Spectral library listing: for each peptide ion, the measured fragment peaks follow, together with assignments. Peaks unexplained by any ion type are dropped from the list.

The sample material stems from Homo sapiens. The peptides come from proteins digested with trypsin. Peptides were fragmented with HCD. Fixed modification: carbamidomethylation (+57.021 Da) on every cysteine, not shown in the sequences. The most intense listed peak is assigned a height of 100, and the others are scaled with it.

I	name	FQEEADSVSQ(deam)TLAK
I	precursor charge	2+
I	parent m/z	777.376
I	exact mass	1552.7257
| peak_mz | Int. (%) | Annotation |
| ---: | ---: | ---: |
| 101.07 | 7 | immonium Q |
| 102.06 | 4 | immonium E |
| 120.08 | 100 | immonium F |
| 129.10 | 8 | y(1)-H2O |
| 130.09 | 5 | y(1)-NH3 |
| 147.11 | 10 | y(1) |
| 218.15 | 9 | y(2) |
| 241.08 | 7 | EE-H2O internal |
| 248.14 | 4 | a(2) |
| 258.11 | 5 | QE internal |
| 259.09 | 6 | EE internal |
| 259.11 | 18 | b(2)-NH3 |
| 276.14 | 44 | b(2) |
| 330.13 | 4 | EEA internal |
| 331.24 | 5 | y(3) |
| 405.18 | 12 | b(3) |
| 432.28 | 10 | y(4) |
| 648.36 | 16 | y(6) |
| 694.83 | 7 | y(13)-H2O 2+ |
| 834.46 | 14 | y(8) |
| 949.49 | 18 | y(9) |
| 1020.53 | 22 | y(10) |
| 1131.56 | 4 | y(11)-H2O |
| 1149.57 | 18 | y(11) |
| 1260.60 | 8 | y(12)-H2O |
| 1278.62 | 38 | y(12) |
Est. probability: 99%

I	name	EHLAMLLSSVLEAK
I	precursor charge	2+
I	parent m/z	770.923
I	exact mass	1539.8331
| peak_mz | Int. (%) | Annotation |
| ---: | ---: | ---: |
| 102.06 | 10 | a(1) |
| 110.07 | 27 | immonium H |
| 129.10 | 23 | y(1)-H2O |
| 130.09 | 8 | y(1)-NH3 |
| 147.11 | 23 | y(1) |
| 200.14 | 15 | y(2)-H2O |
| 201.12 | 35 | y(2)-NH3 |
| 215.14 | 8 | LE-CO internal |
| 218.15 | 18 | y(2) |
| 223.16 | 9 | HL-CO internal |
| 239.11 | 9 | a(2) |
| 243.13 | 10 | LE internal |
| 249.10 | 57 | b(2)-H2O |
| 251.15 | 16 | HL internal |
| 267.11 | 100 | b(2) |
| 329.18 | 8 | y(3)-H2O |
| 362.18 | 27 | b(3)-H2O |
| 380.19 | 67 | b(3) |
| 433.22 | 25 | b(4)-H2O |
| 451.23 | 22 | b(4) |
| 460.28 | 14 | y(4) |
| 564.26 | 9 | b(5)-H2O |
| 582.27 | 16 | b(5) |
| 677.34 | 7 | b(6)-H2O |
| 695.35 | 16 | b(6) |
| 706.41 | 7 | y(13) 2+ |
| 706.90 | 9 | y(13) 2+ iso1 |
| 733.41 | 24 | y(7) |
| 846.49 | 25 | y(8) |
| 959.58 | 19 | y(9) |
| 1090.62 | 25 | y(10) |
| 1161.66 | 42 | y(11) |
| 1274.74 | 24 | y(12) |
Est. probability: 99%

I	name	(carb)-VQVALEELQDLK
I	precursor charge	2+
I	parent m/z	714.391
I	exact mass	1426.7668
| peak_mz | Int. (%) | Annotation |
| ---: | ---: | ---: |
| 101.07 | 43 | immonium Q |
| 115.09 | 23 | a(1) |
| 129.10 | 22 | y(1)-H2O |
| 130.09 | 7 | y(1)-NH3 |
| 143.08 | 36 | b(1) |
| 147.11 | 20 | y(1) |
| 185.13 | 3 | AL internal |
| 200.14 | 13 | QV-CO internal |
| 215.14 | 5 | LE-CO internal |
| 228.13 | 31 | QV internal |
| 242.15 | 6 | LQ internal |
| 243.13 | 4 | LE internal |
| 254.11 | 4 | b(2)-NH3 |
| 259.09 | 7 | EE internal |
| 260.20 | 23 | y(2) |
| 271.14 | 100 | b(2) |
| 299.17 | 4 | QVA internal |
| 342.21 | 4 | a(3) |
| 353.18 | 4 | b(3)-NH3 |
| 357.18 | 7 | LQD internal |
| 370.21 | 48 | b(3) |
| 372.18 | 12 | LEE internal |
| 375.22 | 14 | y(3) |
| 441.24 | 27 | b(4) |
| 503.28 | 13 | y(4) |
| 554.32 | 3 | b(5) |
| 616.36 | 13 | y(5) |
| 634.34 | 4 | y(11)-H2O 2+ |
| 745.41 | 6 | y(6) |
| 874.44 | 13 | y(7) |
| 875.45 | 13 | y(7) iso1 |
| 987.53 | 20 | y(8) |
| 1058.56 | 18 | y(9) |
| 1157.62 | 7 | y(10) |
Est. probability: 99%

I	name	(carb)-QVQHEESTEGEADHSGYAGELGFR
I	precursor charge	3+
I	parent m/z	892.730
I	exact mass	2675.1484
| peak_mz | Int. (%) | Annotation |
| ---: | ---: | ---: |
| 201.09 | 11 | EA internal |
| 225.10 | 10 | HS internal |
| 249.10 | 19 | HE-H2O internal |
| 258.11 | 12 | GEA internal |
| 267.11 | 11 | HE internal |
| 271.14 | 35 | b(2) |
| 379.21 | 12 | y(3) |
| 492.29 | 28 | y(4) |
| 536.26 | 10 | b(4) |
| 588.29 | 12 | y(11)-H2O 2+ |
| 588.79 | 12 | y(11)-NH3 2+ |
| 597.29 | 17 | y(11) 2+ |
| 678.36 | 27 | y(6) |
| 690.32 | 10 | y(13) 2+ |
| 749.40 | 40 | y(7) |
| 783.35 | 16 | y(15) 2+ |
| 794.34 | 13 | b(6) |
| 894.45 | 11 | y(8)-H2O |
| 912.46 | 19 | y(8) |
| 941.91 | 12 | y(18) 2+ |
| 969.48 | 70 | y(9) |
| 1038.49 | 10 | y(10)-H2O |
| 1056.51 | 100 | y(10) |
| 1061.95 | 13 | y(20)-H2O 2+ |
| 1062.45 | 19 | y(20)-NH3 2+ |
| 1070.95 | 22 | y(20) 2+ |
| 1130.98 | 11 | y(21)-NH3 2+ |
| 1139.49 | 21 | y(21) 2+ |
| 1193.57 | 37 | y(11) |
| 1195.00 | 15 | y(22)-NH3 2+ |
| 1308.59 | 14 | y(12) |
| 1379.63 | 15 | y(13) |
Est. probability: 90%

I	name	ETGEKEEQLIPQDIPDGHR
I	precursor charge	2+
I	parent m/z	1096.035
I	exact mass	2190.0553
| peak_mz | Int. (%) | Annotation |
| ---: | ---: | ---: |
| 110.07 | 2 | immonium H |
| 175.12 | 10 | y(1) |
| 187.07 | 1 | GE internal |
| 258.14 | 1 | EK internal |
| 369.20 | 49 | y(3) |
| 417.17 | 1 | b(4) |
| 527.25 | 2 | b(5)-H2O |
| 545.26 | 4 | b(5) |
| 581.28 | 32 | y(5) |
| 656.29 | 4 | b(6)-H2O |
| 674.30 | 3 | b(6) |
| 694.36 | 43 | y(6) |
| 785.33 | 3 | b(7)-H2O |
| 803.34 | 6 | b(7) |
| 809.39 | 4 | y(7) |
| 931.40 | 3 | b(8) |
| 1016.50 | 3 | y(9)-H2O |
| 1026.48 | 3 | b(9)-H2O |
| 1031.51 | 3 | y(18) 2+ |
| 1034.50 | 100 | y(9) |
| 1044.49 | 5 | b(9) |
| 1087.03 | 32 | p-H2O 2+ |
| 1139.56 | 16 | b(10)-H2O |
| 1147.59 | 11 | y(10) |
| 1157.57 | 46 | b(10) |
| 1260.68 | 2 | y(11) |
| 1371.71 | 1 | y(12)-NH3 |
| 1388.75 | 2 | y(12) |
| 1479.69 | 2 | b(13)-H2O |
| 1497.70 | 8 | b(13) |
| 1610.80 | 4 | b(14) |
| 1805.85 | 1 | b(16)-NH3 |
| 1822.89 | 6 | b(16) |
Est. probability: 99%